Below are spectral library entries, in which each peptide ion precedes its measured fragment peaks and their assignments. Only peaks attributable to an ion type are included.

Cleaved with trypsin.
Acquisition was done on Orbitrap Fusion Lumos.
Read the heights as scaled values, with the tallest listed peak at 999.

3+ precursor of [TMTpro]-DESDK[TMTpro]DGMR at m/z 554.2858
175.1189 180 y1
305.2146 194 cleaved tag
363.1807 999 y3
420.2397 144 b1
455.7574 164 y5++
461.1830 32 y4-NH3
478.2072 44 y4
549.2825 86 b2
556.7872 65 y7++
592.3232 42 b5++
621.3083 172 y8++
649.8399 257 b6++
663.3618 26 internal-DK[TMTpro]D
678.3481 101 b7++
751.3478 201 b4
Conf.: 99%

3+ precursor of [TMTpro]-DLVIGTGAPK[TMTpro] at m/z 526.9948
274.6899 364 y2++
287.1350 20 internal-GTGA
305.2143 52 cleaved tag
392.2457 44 a1
420.2414 136 b1
451.3197 320 y1
505.3297 22 a2
533.3252 343 b2
548.3725 746 y2
604.3993 89 a3
614.3878 13 b3-H2O
619.4086 36 y3
632.3936 999 b3
676.4335 34 y4
745.4788 195 b4
777.4814 13 y5
802.4994 92 b5
834.5016 25 y6
960.5682 25 b7
1003.6143 12 a8
1031.6099 11 b8
Conf.: 99%

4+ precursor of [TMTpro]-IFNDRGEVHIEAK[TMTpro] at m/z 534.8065
110.0710 999 H immonium
451.3189 286 y1
522.3566 398 y2
568.8039 788 b7++
618.3379 959 b8++
633.3895 133 y3-H2O
651.3991 474 y3
686.8671 891 b9++
743.4062 34 b10++
764.4802 126 y4
794.4345 59 b4
859.9606 82 y12++
1235.6753 42 b8
Conf.: 99%

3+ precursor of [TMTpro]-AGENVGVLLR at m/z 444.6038
158.0925 23 y1-NH3
175.1186 131 y1
187.0711 29 internal-GE
199.1805 26 internal-LL-CO
227.1744 29 internal-LL
270.1805 69 internal-GVL
271.1759 84 y2-NH3
288.2027 66 y2
305.2147 32 cleaved tag
348.2561 22 a1
376.2513 221 b1
384.2598 51 y3-NH3
401.2863 300 y3
433.2729 260 b2
438.9282 14 p-NH3+++
500.3548 143 y4
534.3198 66 a3
540.3501 20 y5-NH3
557.3760 999 y5
562.3152 402 b3
648.3635 103 a4
656.4443 80 y6
658.3486 20 b4-H2O
659.3313 17 b4-NH3
676.3577 704 b4
753.4612 14 y7-NH3
770.4870 26 y7
775.4263 13 b5
815.4202 91 b6-NH3
832.4481 51 b6
Conf.: 99%

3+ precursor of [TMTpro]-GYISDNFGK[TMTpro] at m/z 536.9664
120.0806 385 F immonium
305.2137 452 cleaved tag
362.2354 144 b1
451.3192 999 y1
497.3053 121 a2
508.3400 680 y2
525.2979 739 b2
638.3832 331 b3
655.4051 111 y3
725.4124 116 b4
840.4377 200 b5
936.4694 77 b6-H2O
954.4833 145 b6
Conf.: 99%